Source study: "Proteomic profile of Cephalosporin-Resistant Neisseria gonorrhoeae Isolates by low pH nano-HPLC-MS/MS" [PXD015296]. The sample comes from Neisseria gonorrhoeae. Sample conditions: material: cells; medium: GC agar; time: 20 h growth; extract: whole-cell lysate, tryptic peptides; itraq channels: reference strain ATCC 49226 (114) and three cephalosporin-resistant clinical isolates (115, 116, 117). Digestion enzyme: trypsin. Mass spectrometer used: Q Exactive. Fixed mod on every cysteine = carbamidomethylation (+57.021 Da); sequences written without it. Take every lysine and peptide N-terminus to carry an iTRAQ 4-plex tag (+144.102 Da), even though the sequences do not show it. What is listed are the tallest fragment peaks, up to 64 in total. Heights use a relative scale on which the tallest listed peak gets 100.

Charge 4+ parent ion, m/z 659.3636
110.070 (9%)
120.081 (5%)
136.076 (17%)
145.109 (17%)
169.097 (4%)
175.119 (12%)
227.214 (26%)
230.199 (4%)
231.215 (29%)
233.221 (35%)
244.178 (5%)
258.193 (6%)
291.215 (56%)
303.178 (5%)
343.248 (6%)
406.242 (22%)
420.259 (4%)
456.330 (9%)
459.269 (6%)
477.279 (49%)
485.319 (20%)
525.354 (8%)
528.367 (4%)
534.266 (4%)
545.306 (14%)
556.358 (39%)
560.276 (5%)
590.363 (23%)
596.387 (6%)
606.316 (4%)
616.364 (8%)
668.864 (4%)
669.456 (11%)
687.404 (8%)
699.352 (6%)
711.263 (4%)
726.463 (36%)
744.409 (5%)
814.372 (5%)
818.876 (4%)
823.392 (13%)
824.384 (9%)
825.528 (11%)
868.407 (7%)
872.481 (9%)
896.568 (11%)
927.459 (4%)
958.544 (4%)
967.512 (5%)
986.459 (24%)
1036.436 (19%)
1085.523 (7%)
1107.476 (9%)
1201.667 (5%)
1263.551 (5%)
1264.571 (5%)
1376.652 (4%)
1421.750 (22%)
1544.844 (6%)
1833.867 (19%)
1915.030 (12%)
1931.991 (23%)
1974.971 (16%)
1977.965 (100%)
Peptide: LLNALGVAPDLHADGTGGDILADK
How sure: confident
PTMs: only the fixed ones
Monoisotopic mass: 2633.4268 Da
Organism: Neisseria gonorrhoeae
Observed mass: 2633.425 Da
Interpreted peaks: imm(H) 110.070, cleaved tag 145.109, a1 230.199, b1 258.193, y1 291.215, y2 406.242, y3-H2O 459.269, y3 477.279, b3 485.319, PDLHA internal 534.266, b4 556.358, y4 590.363, b6 726.463, b7 825.528, b8 896.568, b14 1544.844, b19 1931.991